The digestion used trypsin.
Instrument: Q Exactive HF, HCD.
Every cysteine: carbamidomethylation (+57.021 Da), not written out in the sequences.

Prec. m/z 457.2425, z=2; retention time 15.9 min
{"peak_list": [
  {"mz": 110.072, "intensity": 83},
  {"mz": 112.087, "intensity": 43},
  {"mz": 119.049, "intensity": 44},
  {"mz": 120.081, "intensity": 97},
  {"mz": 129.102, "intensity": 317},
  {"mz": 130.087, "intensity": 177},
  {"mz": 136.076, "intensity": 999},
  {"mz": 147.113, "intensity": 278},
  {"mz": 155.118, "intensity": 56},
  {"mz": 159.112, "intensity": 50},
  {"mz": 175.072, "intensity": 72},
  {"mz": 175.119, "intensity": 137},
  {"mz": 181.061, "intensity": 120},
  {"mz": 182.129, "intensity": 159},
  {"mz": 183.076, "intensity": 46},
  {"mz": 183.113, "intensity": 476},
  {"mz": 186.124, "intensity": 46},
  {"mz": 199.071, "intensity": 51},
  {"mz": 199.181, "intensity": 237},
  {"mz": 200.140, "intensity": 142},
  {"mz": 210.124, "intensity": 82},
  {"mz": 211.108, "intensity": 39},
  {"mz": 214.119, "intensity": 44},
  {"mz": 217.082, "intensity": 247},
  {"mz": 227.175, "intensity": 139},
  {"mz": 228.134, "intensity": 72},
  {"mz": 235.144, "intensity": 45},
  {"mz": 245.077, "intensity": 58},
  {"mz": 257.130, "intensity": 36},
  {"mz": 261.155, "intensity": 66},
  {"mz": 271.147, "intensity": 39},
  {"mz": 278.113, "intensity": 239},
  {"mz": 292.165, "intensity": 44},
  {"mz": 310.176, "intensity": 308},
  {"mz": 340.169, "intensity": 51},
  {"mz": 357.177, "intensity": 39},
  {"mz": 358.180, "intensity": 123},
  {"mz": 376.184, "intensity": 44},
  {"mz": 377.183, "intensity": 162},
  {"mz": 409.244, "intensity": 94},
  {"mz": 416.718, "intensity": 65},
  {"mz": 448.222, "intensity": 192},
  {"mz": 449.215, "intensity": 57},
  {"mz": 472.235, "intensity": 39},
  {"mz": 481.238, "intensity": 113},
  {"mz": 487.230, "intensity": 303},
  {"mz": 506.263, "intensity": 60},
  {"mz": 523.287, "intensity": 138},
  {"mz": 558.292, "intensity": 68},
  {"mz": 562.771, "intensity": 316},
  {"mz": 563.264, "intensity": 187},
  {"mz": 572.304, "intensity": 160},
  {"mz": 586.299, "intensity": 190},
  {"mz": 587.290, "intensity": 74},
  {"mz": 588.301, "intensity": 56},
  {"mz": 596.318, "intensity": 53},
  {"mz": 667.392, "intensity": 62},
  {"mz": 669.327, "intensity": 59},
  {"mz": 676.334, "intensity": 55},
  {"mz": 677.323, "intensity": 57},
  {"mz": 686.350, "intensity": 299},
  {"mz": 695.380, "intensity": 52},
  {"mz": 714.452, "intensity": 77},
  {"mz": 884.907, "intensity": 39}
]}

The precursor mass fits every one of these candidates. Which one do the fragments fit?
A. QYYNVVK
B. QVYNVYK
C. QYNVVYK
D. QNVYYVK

Answer: B, QVYNVYK.

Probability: 99%
Fragment annotation: 147.113 y1+, 310.176 y2+, 409.244 y3+, 523.287 y4+, 686.350 y5+, 228.134 b2+, 129.102 y1-H2O+, 130.087 y1-NH3+, 292.165 y2-H2O+, 506.263 y4-NH3+, 669.327 y5-NH3+, 210.124 b2-H2O+, 211.108 b2-NH3+, 487.230 b4-H2O+, 586.299 b5-H2O+, 200.140 a2+, 377.183 int VYN, 136.076 imm(Y)